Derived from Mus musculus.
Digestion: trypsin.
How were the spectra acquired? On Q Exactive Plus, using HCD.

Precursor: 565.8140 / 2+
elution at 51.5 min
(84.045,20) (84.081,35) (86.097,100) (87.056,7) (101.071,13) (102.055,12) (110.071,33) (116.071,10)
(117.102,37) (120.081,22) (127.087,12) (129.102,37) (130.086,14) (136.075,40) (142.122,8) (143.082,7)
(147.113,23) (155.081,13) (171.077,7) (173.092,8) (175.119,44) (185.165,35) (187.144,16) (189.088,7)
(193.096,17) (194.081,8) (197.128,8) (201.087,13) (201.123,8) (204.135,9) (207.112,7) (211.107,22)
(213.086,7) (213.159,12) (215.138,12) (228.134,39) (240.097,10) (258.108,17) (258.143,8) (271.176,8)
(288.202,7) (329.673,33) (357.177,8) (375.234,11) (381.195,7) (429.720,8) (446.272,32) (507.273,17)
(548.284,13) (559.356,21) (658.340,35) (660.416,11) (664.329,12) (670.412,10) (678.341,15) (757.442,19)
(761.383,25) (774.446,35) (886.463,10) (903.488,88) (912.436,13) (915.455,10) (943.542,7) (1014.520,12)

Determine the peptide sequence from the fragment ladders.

The neutral mass is 1129.613 Da for the 2+ precursor at m/z 565.8140.

From the C-terminus, the y series, with water plus one proton (19.018) as its origin:
y1 175.119: +156.101 = R
y2 288.202: +113.083 = L/I
y3 375.234: +87.032 = S
y4 446.272: +71.038 = A
y5 559.356: +113.084 = L/I
y7 774.446: +215.090 = a gap that fits N + T, or Q + S (order open)
y8 903.488: +129.042 = E
Last y ion to whole peptide (MH+): 227.13 = a gap that fits A + R, or L/I + N, or Q + V (order open)

For the b series, read from the N-terminus and start from a proton (1.007):
b2 228.134: +227.127 = a gap that fits A + R, or L/I + N, or Q + V (order open)
b3 357.177: +129.043 = E

So far the sequence reads (227.127 Da)E(215.090 Da)LASLR, with masses in place of the unread parts. L is written for L/I.

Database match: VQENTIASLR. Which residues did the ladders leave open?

227.127 = VQ (calculated 227.127)
215.090 = NT (calculated 215.091)
The whole peptide comes to 1129.609 Da, against 1129.613 measured.

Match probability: 99%
Fragment assignments: 175.12 = y1 +R; 288.20 = y2 +L; 375.23 = y3 +S; 446.27 = y4 +A; 559.36 = y5 +I; 774.45 = y7 +NT; 903.49 = y8 +E; 228.13 = b2 +VQ; 357.18 = b3 +E; 271.18 = y2-NH3; 886.46 = y8-NH3; 1014.52 = y9-NH3; 507.27 = y9-H2O(2+); 211.11 = b2-NH3; 84.05 = E-H2O immonium; 86.10 = L/I immonium; 87.06 = N immonium; 101.07 = Q immonium; 102.06 = E immonium